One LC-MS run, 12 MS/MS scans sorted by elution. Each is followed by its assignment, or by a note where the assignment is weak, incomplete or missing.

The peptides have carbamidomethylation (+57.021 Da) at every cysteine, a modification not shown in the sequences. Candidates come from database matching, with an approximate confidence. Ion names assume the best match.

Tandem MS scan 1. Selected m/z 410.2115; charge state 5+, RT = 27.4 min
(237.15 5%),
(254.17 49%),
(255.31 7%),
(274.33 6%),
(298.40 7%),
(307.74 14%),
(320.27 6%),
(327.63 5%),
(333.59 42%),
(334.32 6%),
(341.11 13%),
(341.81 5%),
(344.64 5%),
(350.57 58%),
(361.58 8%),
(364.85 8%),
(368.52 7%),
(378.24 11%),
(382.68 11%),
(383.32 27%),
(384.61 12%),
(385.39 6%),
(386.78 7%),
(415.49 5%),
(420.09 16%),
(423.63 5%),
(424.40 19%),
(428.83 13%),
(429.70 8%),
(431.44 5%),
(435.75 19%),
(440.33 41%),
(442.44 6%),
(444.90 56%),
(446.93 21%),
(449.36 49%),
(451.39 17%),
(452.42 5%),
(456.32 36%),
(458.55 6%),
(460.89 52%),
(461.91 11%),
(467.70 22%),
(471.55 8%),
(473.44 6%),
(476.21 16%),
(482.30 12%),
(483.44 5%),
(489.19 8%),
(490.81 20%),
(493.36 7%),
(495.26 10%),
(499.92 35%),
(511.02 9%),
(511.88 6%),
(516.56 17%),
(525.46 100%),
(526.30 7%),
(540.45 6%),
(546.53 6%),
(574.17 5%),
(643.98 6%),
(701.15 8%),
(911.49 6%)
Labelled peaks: [(383.32, "y3"), (482.30, "y4"), (451.39, "y8²⁺"), (499.92, "y9²⁺"), (333.59, "y9³⁺"), (254.17, "b2"), (460.89, "b7²⁺"), (525.46, "b8²⁺"), (350.57, "b8³⁺"), (435.75, "b11³⁺"), (490.81, "y9-H2O²⁺"), (237.15, "b2-NH3"), (483.44, "y4 M+1")]
Sequences that fit: {"RPHRPFEEPTGNM(ox)VHVK": 0.95}
Precursor mass error: -0.3 ppm

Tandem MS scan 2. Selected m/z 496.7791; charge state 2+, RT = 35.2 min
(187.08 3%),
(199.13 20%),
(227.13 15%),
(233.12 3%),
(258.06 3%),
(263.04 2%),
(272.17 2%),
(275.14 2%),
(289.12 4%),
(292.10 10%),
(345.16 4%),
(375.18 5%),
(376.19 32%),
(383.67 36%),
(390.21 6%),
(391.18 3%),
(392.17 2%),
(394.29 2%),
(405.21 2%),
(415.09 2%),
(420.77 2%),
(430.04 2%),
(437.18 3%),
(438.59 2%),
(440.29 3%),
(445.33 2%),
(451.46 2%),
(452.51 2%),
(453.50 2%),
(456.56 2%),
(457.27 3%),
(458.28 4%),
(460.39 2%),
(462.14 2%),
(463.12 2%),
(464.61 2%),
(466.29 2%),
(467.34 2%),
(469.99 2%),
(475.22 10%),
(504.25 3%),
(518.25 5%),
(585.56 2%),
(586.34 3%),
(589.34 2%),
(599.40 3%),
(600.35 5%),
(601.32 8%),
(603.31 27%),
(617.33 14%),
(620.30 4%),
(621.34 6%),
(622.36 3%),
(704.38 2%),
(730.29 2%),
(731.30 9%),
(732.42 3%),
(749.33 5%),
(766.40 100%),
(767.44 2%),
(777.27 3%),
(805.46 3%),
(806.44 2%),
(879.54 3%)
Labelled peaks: [(289.12, "y2"), (376.19, "y3"), (475.22, "y4"), (603.31, "y5"), (390.21, "b3"), (518.25, "b4"), (617.33, "b5"), (704.38, "b6"), (457.27, "y4-H2O"), (458.28, "y4-NH3"), (586.34, "y5-NH3"), (599.40, "b5-H2O"), (600.35, "b5-NH3"), (233.12, "a2"), (589.34, "a5")]
Sequences that fit: {"FLEKVSNR": 0.98}
Precursor mass error: -1.4 ppm

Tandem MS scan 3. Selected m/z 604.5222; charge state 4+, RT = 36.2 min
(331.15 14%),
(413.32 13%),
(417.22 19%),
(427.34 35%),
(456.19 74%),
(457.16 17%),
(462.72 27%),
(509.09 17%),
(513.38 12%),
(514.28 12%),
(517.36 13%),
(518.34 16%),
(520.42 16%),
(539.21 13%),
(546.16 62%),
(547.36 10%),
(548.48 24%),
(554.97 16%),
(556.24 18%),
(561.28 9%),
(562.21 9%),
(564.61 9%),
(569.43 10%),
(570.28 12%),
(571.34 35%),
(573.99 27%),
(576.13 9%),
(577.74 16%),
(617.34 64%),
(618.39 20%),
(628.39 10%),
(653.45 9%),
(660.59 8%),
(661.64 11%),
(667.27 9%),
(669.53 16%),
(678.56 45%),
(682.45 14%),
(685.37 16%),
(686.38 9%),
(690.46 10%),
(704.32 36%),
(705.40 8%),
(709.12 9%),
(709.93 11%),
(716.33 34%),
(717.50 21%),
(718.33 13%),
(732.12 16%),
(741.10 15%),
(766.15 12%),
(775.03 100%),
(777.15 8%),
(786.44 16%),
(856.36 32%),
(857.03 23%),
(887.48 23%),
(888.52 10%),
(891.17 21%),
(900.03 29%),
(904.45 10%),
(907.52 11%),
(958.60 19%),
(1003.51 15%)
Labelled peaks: [(417.22, "y3"), (546.16, "y4"), (617.34, "y5"), (704.32, "y6"), (741.10, "y12²⁺"), (682.45, "b11²⁺"), (775.03, "b13²⁺"), (856.36, "b14²⁺"), (900.03, "b15²⁺"), (547.36, "y4 M+1"), (618.39, "y5 M+1"), (705.40, "y6 M+1")]
Sequences that fit: {"NYNKQASEQNWANYSAEQNR": 0.90}
Precursor mass error: -1.6 ppm

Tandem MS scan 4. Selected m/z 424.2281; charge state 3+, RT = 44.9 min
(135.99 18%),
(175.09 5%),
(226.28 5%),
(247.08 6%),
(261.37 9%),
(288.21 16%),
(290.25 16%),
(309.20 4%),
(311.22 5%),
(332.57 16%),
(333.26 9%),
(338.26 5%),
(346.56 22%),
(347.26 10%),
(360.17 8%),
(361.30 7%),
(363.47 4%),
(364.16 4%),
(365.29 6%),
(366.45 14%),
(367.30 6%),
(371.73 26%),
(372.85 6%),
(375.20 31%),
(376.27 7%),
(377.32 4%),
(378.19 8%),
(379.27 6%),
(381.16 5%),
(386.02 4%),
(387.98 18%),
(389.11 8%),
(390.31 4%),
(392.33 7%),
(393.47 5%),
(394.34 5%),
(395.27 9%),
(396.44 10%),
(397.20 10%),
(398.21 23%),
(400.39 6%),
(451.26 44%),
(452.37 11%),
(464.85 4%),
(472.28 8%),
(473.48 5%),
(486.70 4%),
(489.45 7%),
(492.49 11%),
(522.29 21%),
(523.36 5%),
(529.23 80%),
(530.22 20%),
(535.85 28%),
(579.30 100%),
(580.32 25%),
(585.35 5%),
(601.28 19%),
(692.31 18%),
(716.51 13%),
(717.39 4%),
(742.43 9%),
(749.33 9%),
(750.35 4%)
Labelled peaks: [(175.09, "y1"), (288.21, "y2"), (451.26, "y3"), (522.29, "y4"), (579.30, "y5"), (290.25, "y5²⁺"), (742.43, "y6"), (371.73, "y6²⁺"), (398.21, "b3"), (529.23, "b4"), (692.31, "b5"), (346.56, "b5²⁺"), (749.33, "b6"), (375.20, "b6²⁺"), (492.49, "b8²⁺"), (381.16, "b3-NH3"), (135.99, "Imm-Y"), (452.37, "y3 M+1"), (523.36, "y4 M+1"), (530.22, "b4 M+1"), (580.32, "y5 M+1"), (750.35, "b6 M+1")]
Sequences that fit: {"RIQMYGAYLR": 0.99}
Precursor mass error: -2.2 ppm

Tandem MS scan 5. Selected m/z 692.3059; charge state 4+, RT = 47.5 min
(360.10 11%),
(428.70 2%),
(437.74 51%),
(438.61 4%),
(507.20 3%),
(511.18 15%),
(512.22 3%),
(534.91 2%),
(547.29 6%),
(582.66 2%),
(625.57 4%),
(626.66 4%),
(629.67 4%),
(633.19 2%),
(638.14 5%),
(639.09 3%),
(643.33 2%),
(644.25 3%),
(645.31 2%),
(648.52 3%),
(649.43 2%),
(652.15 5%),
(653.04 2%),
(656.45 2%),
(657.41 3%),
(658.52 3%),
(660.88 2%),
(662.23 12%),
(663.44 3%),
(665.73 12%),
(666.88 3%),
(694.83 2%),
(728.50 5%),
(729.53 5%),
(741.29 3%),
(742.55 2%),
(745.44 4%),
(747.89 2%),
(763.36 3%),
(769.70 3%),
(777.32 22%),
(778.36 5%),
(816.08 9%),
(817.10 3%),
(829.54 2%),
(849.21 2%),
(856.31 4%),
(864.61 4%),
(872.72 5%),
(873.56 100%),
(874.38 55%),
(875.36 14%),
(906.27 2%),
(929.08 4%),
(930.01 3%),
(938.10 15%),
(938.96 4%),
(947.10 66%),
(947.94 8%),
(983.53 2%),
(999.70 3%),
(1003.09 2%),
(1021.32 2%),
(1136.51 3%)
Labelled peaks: [(547.29, "y5"), (662.23, "y6"), (777.32, "y7"), (437.74, "y8²⁺"), (1021.32, "y9"), (511.18, "y9²⁺"), (1136.51, "y10"), (1003.09, "y18²⁺"), (816.08, "b16²⁺"), (873.56, "b17²⁺"), (947.10, "b18²⁺"), (644.25, "y6-H2O"), (938.10, "b18-H2O²⁺"), (778.36, "y7 M+1")]
Sequences that fit: {"M(ox)GQAGSTISNSHAQPFDFPDDSQNAK": 0.90}
Precursor mass error: -1.5 ppm

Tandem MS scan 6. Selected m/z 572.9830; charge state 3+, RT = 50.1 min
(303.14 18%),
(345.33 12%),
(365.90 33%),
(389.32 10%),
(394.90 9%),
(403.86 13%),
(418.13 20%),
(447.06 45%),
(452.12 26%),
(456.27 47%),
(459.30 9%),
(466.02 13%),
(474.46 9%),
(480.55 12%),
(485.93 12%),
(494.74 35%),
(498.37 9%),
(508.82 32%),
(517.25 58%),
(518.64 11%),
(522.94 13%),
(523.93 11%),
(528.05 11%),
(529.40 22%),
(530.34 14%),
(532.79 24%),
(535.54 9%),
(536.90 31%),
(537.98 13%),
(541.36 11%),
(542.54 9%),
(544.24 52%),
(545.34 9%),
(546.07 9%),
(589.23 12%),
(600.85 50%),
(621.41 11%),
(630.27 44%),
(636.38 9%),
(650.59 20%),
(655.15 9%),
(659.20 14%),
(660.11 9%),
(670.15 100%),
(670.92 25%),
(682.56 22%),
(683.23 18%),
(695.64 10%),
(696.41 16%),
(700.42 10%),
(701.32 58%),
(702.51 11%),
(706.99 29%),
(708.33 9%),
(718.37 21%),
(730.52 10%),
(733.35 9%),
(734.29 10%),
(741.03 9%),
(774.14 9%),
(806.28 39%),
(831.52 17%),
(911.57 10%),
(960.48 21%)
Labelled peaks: none
Sequences that fit: not identified

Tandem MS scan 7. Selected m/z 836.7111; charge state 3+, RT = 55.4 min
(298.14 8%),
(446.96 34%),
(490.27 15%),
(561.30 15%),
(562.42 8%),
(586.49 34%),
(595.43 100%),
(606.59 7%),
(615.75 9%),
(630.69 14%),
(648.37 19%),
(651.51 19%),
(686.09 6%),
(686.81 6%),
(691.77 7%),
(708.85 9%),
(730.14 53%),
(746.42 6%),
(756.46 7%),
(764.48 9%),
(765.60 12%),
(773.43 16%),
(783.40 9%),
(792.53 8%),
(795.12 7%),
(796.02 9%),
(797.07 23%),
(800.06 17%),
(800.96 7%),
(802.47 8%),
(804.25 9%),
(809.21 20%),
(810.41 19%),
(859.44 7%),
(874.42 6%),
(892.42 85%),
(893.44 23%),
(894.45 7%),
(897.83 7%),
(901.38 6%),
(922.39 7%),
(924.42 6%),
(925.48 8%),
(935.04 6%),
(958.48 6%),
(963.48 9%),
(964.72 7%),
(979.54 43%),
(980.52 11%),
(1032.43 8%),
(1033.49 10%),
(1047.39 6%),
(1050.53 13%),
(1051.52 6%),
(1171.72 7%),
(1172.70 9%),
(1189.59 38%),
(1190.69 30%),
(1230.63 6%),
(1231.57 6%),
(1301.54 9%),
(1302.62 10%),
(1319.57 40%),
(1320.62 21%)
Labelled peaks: [(561.30, "y5"), (648.37, "y6"), (892.42, "y8"), (446.96, "y8²⁺"), (979.54, "y9"), (490.27, "y9²⁺"), (1189.59, "y11"), (595.43, "y11²⁺"), (630.69, "y12²⁺"), (730.14, "y14²⁺"), (773.43, "y15²⁺"), (925.48, "y18²⁺"), (963.48, "b8"), (1050.53, "b9"), (1319.57, "b12"), (708.85, "b13²⁺"), (765.60, "b14²⁺"), (809.21, "b15²⁺"), (874.42, "y8-H2O"), (586.49, "y11-H2O²⁺"), (764.48, "y15-H2O²⁺"), (1032.43, "b9-H2O"), (1033.49, "b9-NH3"), (1231.57, "b11-NH3"), (615.75, "b11-H2O²⁺"), (1301.54, "b12-H2O"), (651.51, "b12-H2O²⁺"), (756.46, "b14-H2O²⁺"), (800.06, "b15-H2O²⁺"), (1172.70, "b22-H2O²⁺"), (562.42, "y5 M+1"), (893.44, "y8 M+1"), (980.52, "y9 M+1"), (1051.52, "b9 M+1"), (1190.69, "y11 M+1"), (1320.62, "b12 M+1")]
Sequences that fit: {"YAYFNGCSSPTAPLSPM(ox)SPPGYK": 0.99}
Precursor mass error: -0.9 ppm

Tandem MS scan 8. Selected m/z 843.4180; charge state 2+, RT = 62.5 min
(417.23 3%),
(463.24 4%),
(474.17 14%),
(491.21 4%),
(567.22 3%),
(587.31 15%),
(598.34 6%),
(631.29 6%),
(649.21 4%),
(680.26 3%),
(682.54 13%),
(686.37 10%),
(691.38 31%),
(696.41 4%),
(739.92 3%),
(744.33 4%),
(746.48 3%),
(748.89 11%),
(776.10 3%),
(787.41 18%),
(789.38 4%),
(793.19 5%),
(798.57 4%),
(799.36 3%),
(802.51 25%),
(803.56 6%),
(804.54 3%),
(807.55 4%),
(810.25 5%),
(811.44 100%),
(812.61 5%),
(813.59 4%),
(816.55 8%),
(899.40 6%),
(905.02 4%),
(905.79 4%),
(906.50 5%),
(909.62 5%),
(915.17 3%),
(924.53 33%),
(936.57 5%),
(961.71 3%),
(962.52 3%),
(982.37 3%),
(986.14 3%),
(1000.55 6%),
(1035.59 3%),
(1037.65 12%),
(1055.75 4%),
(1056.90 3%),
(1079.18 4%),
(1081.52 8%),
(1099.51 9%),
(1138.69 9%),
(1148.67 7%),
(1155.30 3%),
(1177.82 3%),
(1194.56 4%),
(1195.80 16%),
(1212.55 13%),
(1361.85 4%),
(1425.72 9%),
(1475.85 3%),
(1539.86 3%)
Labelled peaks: [(417.23, "y4"), (587.31, "y6"), (686.37, "y7"), (787.41, "y8"), (924.53, "y9"), (1037.65, "y10"), (1138.69, "y11"), (1195.80, "y12"), (691.38, "y13²⁺"), (748.89, "y14²⁺"), (491.21, "b3"), (649.21, "b5"), (899.40, "b7"), (1000.55, "b8"), (1099.51, "b9"), (1212.55, "b10"), (1425.72, "b13"), (1539.86, "b14"), (906.50, "y9-H2O"), (682.54, "y13-H2O²⁺"), (631.29, "b5-H2O"), (744.33, "b6-H2O"), (982.37, "b8-H2O"), (1081.52, "b9-H2O"), (1194.56, "b10-H2O"), (474.17, "y5 or b3-NH3")]
Sequences that fit: {"(ac)-M(ox)DWGTLHTVIGGVNK": 0.99}
Precursor mass error: -1.7 ppm

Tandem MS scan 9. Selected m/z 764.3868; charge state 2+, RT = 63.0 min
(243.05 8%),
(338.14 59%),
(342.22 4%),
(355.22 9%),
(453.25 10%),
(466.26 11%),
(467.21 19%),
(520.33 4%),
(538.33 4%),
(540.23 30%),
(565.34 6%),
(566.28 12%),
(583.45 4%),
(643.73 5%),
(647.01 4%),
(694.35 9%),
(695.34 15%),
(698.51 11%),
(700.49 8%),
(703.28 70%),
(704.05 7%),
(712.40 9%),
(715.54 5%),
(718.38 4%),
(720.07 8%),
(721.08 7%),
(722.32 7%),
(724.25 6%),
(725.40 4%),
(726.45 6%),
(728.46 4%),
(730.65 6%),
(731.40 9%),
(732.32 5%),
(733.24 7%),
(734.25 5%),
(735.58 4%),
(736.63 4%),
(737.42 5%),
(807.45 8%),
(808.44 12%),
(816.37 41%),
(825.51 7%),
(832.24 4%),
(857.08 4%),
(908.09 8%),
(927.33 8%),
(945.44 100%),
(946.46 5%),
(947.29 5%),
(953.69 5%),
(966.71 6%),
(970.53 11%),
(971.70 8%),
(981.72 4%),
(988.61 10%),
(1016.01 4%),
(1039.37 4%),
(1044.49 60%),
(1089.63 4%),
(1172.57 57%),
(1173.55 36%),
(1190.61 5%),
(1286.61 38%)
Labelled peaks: [(338.14, "y2"), (453.25, "y3"), (540.23, "y4"), (703.28, "y5"), (816.37, "y6"), (945.44, "y7"), (1044.49, "y8"), (1173.55, "y9"), (1286.61, "y10"), (700.49, "y11²⁺"), (355.22, "b3"), (583.45, "b5"), (712.40, "b6"), (825.51, "b7"), (988.61, "b8"), (1190.61, "b10"), (927.33, "y7-H2O"), (466.26, "b4-H2O"), (467.21, "b4-NH3"), (565.34, "b5-H2O"), (566.28, "b5-NH3"), (694.35, "b6-H2O"), (695.34, "b6-NH3"), (807.45, "b7-H2O"), (808.44, "b7-NH3"), (970.53, "b8-H2O"), (1172.57, "b10-H2O"), (946.46, "y7 M+1"), (971.70, "b8-H2O M+1")]
Sequences that fit: {"QLLEVELYSDYR": 0.99}
Precursor mass error: -1.7 ppm

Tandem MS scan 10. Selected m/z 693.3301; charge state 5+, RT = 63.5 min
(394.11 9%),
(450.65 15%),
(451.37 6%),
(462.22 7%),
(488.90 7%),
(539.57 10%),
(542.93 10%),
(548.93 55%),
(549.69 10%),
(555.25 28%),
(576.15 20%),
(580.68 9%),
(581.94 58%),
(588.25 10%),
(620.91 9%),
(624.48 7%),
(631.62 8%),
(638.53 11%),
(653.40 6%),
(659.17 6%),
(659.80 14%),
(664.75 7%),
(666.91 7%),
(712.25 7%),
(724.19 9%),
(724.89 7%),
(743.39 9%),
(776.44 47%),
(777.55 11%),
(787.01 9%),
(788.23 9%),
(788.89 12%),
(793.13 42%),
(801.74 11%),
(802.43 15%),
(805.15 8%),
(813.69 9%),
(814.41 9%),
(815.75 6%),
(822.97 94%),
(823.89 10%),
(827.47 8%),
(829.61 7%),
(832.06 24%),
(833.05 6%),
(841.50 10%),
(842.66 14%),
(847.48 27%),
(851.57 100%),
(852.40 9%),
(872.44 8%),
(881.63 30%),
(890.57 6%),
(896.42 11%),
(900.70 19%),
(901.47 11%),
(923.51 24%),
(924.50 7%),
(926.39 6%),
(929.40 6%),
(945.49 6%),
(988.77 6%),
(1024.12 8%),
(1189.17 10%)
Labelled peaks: [(576.15, "y5"), (776.44, "y7"), (923.51, "y8"), (462.22, "y8²⁺"), (851.57, "y15²⁺"), (638.53, "b10²⁺"), (666.91, "b11²⁺"), (832.06, "b14²⁺"), (881.63, "b15²⁺"), (588.25, "b15³⁺"), (988.77, "b17²⁺"), (1024.12, "b18²⁺"), (1189.17, "b21²⁺"), (793.13, "b21³⁺"), (900.70, "b7 or y16²⁺"), (777.55, "y7 M+1"), (924.50, "y8 M+1")]
Sequences that fit: {"HHIHYVIPYDGDQSVVDASENYFVTDNVTK": 0.99}
Precursor mass error: -0.7 ppm

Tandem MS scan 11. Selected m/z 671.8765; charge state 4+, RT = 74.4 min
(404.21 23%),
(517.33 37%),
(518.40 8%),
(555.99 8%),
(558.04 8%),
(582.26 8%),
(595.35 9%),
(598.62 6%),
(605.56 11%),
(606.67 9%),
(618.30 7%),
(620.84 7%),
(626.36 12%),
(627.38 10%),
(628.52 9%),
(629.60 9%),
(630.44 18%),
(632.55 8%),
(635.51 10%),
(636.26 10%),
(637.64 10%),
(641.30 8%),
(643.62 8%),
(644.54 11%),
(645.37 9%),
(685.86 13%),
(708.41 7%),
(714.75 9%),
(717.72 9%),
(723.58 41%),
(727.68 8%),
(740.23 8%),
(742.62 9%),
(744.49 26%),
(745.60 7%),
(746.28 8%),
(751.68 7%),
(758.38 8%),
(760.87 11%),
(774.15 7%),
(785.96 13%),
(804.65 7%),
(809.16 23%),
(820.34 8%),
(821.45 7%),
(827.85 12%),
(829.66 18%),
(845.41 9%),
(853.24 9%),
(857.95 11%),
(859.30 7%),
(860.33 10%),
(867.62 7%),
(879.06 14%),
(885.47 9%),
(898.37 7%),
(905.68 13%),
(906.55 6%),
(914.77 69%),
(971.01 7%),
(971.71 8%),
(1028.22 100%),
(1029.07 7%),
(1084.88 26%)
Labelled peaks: [(404.21, "y4"), (517.33, "y5"), (630.44, "y6"), (744.49, "y7"), (742.62, "y14²⁺"), (785.96, "y15²⁺"), (867.62, "y16²⁺"), (829.66, "b14²⁺"), (879.06, "b15²⁺"), (914.77, "b16²⁺"), (971.01, "b17²⁺"), (1028.22, "b18²⁺"), (1084.88, "b19²⁺"), (723.58, "b19³⁺"), (905.68, "b16-H2O²⁺"), (518.40, "y5 M+1"), (745.60, "y7 M+1")]
Sequences that fit: {"KIFGWGDFYSNIKTVALNLLVTGK": 0.99}
Precursor mass error: +1.2 ppm

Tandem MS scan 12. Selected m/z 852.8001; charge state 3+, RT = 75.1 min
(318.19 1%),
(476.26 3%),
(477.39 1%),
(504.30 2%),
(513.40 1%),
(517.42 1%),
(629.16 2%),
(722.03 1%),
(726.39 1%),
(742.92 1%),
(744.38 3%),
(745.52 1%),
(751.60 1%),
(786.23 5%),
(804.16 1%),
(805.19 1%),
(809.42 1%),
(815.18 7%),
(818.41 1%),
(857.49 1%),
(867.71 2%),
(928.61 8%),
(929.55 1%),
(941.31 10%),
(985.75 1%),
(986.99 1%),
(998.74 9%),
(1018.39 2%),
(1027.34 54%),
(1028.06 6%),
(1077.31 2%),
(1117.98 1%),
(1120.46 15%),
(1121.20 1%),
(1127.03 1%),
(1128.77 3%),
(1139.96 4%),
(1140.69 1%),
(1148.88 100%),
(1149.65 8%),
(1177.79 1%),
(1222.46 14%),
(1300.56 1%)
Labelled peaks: [(744.38, "y7"), (928.61, "y9"), (1128.77, "y11"), (629.16, "y12²⁺"), (786.23, "y15²⁺"), (867.71, "y16²⁺"), (941.31, "y17²⁺"), (998.74, "y18²⁺"), (1027.34, "y19²⁺"), (1120.46, "y20²⁺"), (1148.88, "y21²⁺"), (1222.46, "y22²⁺"), (476.26, "a4"), (745.52, "y7 M+1"), (929.55, "y9 M+1")]
Sequences that fit: {"IFGWGDFYSNIKTVALNLLVTGK": 0.99}
Precursor mass error: -0.1 ppm

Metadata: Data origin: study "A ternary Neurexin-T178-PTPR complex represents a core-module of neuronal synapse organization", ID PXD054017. The study's record names Mus musculus and Rattus norvegicus. The sample: material: brain membrane fraction; treatment: affinity purification with anti-NXPH3; method: Orbitrap Elite, CID top10. The sample was digested using trypsin. MS/MS fragmentation: CID. The fragment scans are low resolution (about ±0.5 m/z).